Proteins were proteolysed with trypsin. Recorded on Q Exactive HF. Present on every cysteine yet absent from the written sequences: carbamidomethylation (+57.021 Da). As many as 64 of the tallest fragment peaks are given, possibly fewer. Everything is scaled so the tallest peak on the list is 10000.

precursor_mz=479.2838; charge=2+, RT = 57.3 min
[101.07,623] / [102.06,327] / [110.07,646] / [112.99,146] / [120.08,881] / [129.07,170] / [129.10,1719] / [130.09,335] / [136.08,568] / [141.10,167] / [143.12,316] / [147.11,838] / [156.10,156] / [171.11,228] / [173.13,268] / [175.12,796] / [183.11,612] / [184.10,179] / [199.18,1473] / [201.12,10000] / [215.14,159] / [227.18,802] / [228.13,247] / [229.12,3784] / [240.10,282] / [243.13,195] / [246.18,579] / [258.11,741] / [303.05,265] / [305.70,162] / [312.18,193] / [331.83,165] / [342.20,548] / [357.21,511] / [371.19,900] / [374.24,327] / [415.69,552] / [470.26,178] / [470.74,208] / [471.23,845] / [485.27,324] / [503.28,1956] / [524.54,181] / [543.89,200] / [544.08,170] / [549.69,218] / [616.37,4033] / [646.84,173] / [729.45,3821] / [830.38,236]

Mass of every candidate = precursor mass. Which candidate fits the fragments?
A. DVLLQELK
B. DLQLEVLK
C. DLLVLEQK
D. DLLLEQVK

Pick D, DLLLEQVK. Ion types: b and y; matched: 1 for A, 4 for B, 5 for C and 8 for D.

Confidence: 0.99
Labelled peaks: 147.11: y1, 246.18: y2, 374.24: y3, 503.28: y4, 616.37: y5, 729.45: y6, 229.12: b2, 342.20: b3, 129.10: y1-H2O, 130.09: y1-NH3, 357.21: y3-NH3, 485.27: y4-H2O, 201.12: a2, 199.18: internal LL-CO, 215.14: internal LE-CO, 227.18: internal LL, 228.13: internal QV, 240.10: internal EQ-H2O, 243.13: internal LE, 258.11: internal EQ, 371.19: internal LEQ, 470.26: internal LEQV, 101.07: Q immonium, 102.06: E immonium